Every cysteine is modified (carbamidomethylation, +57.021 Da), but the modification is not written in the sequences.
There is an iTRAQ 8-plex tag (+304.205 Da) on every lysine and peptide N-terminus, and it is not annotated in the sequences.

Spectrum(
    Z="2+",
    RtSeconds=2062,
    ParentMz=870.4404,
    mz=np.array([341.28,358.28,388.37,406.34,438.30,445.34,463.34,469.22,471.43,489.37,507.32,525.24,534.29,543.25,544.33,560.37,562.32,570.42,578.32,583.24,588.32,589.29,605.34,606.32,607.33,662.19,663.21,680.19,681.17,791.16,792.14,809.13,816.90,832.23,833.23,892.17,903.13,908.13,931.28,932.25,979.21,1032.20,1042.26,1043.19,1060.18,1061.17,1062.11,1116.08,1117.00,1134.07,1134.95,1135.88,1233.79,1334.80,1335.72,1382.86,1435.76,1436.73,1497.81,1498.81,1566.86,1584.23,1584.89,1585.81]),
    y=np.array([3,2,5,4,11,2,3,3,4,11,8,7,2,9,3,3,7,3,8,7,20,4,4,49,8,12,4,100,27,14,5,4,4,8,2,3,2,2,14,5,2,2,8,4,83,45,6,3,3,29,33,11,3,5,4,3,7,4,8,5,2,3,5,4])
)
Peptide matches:
- TTVPEVEPPQDSH (prob. 99%)
Modified residues: only the fixed ones
Error: -1.0 ppm
Share of listed intensity explained: 68%
Backbone bonds with an ion: 10 of 12
Peak identities:
- 406.34: b1
- 469.22: y4-NH3
- 489.37: b2-H2O
- 507.32: b2
- 578.32: a3
- 583.24: y5
- 588.32: b3-H2O
- 589.29: b3-H2O iso1
- 606.32: b3
- 607.33: b3 iso1
- 662.19: y6-H2O
- 680.19: y6
- 681.17: y6 iso1
- 791.16: y7-H2O
- 809.13: y7
- 832.23: b5
- 833.23: b5 iso1
- 931.28: b6
- 932.25: b6 iso1
- 1060.18: b7
- 1061.17: b7 iso1
- 1382.86: b10
- 1497.81: b11
- 1498.81: b11 iso1
- 1566.86: b12-H2O
- 1584.89: b12
- 1585.81: b12 iso1

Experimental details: The sample was prepared from Rattus rattus. The sample: material: INS-1E insulinoma cells; strain: INS-1E. The digest was prepared with trypsin. Spectra were recorded on LTQ Orbitrap Velos using CID fragmentation. Low-resolution MS/MS; allow 0.5 m/z on fragment masses.